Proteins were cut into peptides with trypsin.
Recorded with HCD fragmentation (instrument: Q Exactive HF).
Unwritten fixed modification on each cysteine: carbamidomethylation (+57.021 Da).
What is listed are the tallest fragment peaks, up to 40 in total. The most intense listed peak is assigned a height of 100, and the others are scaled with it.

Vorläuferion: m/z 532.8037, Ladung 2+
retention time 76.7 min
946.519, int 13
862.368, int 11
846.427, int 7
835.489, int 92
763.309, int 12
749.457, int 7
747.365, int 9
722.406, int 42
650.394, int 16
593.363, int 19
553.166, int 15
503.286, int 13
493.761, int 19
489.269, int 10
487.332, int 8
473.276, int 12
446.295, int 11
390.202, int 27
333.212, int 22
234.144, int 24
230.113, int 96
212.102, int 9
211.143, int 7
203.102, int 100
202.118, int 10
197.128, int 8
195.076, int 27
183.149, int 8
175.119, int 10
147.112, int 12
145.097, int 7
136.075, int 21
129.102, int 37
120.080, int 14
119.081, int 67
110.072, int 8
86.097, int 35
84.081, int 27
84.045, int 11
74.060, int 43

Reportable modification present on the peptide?
No reportable modification.

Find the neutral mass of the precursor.
Applying (m/z − 1.00728) × 2 yields 1063.593 Da.

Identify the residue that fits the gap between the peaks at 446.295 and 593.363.
Subtraction gives 147.068, which matches the residue mass of phenylalanine (F) (147.068).

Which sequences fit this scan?
TQIEFIVSK - 99%

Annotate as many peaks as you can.
- 74.060: a1
- 84.045: imm E-H2O
- 84.081: imm K-NH3
- 86.097: imm L/I
- 120.080: imm F
- 129.102: y1-H2O
- 147.112: y1
- 202.118: a2
- 212.102: b2-H2O
- 230.113: b2
- 234.144: y2
- 333.212: y3
- 390.202: IEF internal
- 446.295: y4
- 473.276: y8-H2O++
- 489.269: EFIV internal
- 503.286: IEFI internal
- 593.363: y5
- 722.406: y6
- 835.489: y7
- 946.519: y8-NH3

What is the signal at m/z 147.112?
The signal at m/z 147.112 corresponds to y1, namely the last residue (K), charge 1+.

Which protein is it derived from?
Ribulose bisphosphate carboxylase small subunit (cbbS, A0A9E4N538, Candidatus Thiodiazotropha), residues 35 to 43.

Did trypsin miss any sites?
There are none.

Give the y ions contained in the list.
y1, y2, y3, y4, y5, y6 and y7.